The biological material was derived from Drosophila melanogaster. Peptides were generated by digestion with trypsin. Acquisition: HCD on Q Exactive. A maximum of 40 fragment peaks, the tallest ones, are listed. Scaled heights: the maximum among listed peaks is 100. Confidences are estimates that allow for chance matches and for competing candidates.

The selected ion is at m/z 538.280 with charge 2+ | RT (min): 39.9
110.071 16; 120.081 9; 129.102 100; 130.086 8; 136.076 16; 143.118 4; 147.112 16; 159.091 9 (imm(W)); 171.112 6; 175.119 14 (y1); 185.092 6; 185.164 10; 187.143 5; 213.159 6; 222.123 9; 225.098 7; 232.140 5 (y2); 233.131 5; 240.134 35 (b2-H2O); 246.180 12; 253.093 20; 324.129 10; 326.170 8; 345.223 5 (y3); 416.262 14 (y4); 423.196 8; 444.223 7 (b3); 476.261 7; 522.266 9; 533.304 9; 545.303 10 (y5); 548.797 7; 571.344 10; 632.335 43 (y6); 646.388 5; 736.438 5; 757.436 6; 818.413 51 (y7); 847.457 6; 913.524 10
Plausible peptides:
1. EKWSEALGR	99%
Modifications: none; Theoretical neutral mass: 1074.5458 Da; Precursor neutral mass: 1074.545 Da; Order taken from the database: E1-K2